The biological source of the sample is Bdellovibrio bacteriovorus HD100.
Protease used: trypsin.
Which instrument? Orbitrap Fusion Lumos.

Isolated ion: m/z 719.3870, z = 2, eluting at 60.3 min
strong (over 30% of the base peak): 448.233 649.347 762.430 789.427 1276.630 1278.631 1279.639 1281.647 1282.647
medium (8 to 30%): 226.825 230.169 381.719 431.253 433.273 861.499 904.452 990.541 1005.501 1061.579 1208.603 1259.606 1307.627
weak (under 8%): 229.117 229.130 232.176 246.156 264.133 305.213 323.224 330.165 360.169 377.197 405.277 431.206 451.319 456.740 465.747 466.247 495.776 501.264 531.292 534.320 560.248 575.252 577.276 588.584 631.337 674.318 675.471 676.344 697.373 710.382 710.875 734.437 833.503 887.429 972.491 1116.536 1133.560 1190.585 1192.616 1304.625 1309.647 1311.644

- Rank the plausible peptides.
  #1 [TMTpro]-QTDLVEAMAR | 99%

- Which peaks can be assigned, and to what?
  246.156 [y2], 377.197 [y3], 448.233 [y4], 577.276 [y5], 676.344 [y6], 789.427 [y7], 904.452 [y8], 1005.501 [y9], 433.273 [b1], 534.320 [b2], 649.347 [b3], 762.430 [b4], 861.499 [b5], 990.541 [b6], 1061.579 [b7], 1192.616 [b8], 229.130 [y2-NH3], 360.169 [y3-NH3], 431.206 [y4-NH3], 560.248 [y5-NH3], 330.165 [y6-NH3 2+], 887.429 [y8-NH3], 631.337 [b3-H2O], 405.277 [a1], 734.437 [a4], 833.503 [a5], 710.382 [prec-H2O 2+], 710.875 [prec-NH3 2+], 229.117 [internal DL], 305.213 [intact tag]